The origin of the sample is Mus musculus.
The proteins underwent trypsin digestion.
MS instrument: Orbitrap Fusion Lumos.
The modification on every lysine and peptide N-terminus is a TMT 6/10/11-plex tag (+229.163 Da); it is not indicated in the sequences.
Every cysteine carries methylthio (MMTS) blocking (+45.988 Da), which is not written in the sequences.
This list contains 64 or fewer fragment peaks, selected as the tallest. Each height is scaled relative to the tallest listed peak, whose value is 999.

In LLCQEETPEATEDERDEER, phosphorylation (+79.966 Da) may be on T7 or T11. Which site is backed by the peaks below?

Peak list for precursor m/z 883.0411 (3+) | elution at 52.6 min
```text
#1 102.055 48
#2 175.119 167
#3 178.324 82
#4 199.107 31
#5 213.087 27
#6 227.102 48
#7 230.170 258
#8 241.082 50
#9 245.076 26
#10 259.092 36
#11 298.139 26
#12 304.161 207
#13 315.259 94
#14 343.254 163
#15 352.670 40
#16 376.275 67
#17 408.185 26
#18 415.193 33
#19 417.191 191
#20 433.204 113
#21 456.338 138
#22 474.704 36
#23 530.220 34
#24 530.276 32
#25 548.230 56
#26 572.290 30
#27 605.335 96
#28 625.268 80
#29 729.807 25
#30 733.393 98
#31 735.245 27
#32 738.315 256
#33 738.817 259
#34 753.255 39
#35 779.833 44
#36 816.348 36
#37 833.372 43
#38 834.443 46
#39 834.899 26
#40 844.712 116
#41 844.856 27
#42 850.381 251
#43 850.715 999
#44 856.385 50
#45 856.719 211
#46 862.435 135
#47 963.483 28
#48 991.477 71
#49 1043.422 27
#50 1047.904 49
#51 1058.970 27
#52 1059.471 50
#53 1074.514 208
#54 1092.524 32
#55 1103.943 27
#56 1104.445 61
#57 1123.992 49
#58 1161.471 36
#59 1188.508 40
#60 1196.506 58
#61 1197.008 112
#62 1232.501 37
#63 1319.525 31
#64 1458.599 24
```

A modification at T7 accounts for y10++ at 625.268 and y12++ at 738.315, whereas one at T11 does not. The location is T7: LLCQEET[Phospho]PEATEDERDEER.

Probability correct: 0.99
Explained peaks:
  175.119 y1
  304.161 y2
  433.204 y3
  548.230 y4
  352.670 y5++
  833.372 y6
  417.191 y6++
  474.704 y7++
  625.268 y10++
  738.315 y12++
  343.254 b1
  456.338 b2
  605.335 b3
  733.393 b4
  862.435 b5
  991.477 b6
  415.193 y3-H2O
  530.220 y4-H2O
  816.348 y6-NH3
  408.185 y6-H2O++
  1161.471 y9-NH3
  1232.501 y10-NH3
  1458.599 y12-NH3
  729.807 y12-NH3++
  779.833 y13-H3PO4++
  1103.943 y18-H3PO4++
  1074.514 b7-H3PO4
  1058.970 b16-H3PO4++
  315.259 a1
  834.443 a5
  963.483 a6
  850.381 precursor-H3PO4+++
  199.107 int. PE-CO
  227.102 int. PE
  241.082 int. EE-H2O
  245.076 int. ED
  259.092 int. EE
  298.139 int. PEA
  102.055 immonium E
  230.170 tag ion
  738.817 y12++ iso1
  1059.471 b16-H3PO4++ iso1
  1104.445 y18-H3PO4++ iso1